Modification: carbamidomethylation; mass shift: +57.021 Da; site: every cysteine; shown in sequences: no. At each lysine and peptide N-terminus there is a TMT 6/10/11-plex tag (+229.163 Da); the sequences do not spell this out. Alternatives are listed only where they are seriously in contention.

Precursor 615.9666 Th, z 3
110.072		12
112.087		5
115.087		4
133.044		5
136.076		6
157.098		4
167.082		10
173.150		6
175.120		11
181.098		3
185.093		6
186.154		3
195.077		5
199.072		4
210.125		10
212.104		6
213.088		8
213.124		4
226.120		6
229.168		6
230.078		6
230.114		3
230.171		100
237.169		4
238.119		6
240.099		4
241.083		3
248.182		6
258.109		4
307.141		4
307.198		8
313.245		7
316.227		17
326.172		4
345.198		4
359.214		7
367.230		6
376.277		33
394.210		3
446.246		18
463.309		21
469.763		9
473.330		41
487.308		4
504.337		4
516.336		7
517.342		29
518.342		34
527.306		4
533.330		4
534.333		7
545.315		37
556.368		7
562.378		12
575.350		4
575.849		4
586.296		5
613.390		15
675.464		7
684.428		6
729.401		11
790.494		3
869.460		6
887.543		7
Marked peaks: y1 +K 376.277; y2 +P 473.330; y2++ 237.169; b1 +E 359.214; b2 +S 446.246; b3 +V 545.315; b5 +PS 729.401; y3-H3PO4 556.368; y4-H3PO4 613.390; y4-H3PO4++ 307.198; y5-H3PO4 684.428; b3-H2O 527.306; b7-H3PO4 869.460; internal-PAG 226.120; tag ion 230.171
Assignment: ESVPSAS(ph)PAGT(ph)PK
Est. probability: 98%
Alternatives: -
Molecular formula: C68[13C]8H128N16[15N]2O30P2 | Calculated monoisotopic mass: 1844.8728 Da | Backbone bonds with an ion: 6 of 12

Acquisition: Sample: Mus musculus. Recorded for this sample: strain: C57BL/6J; material: pancreatic islets.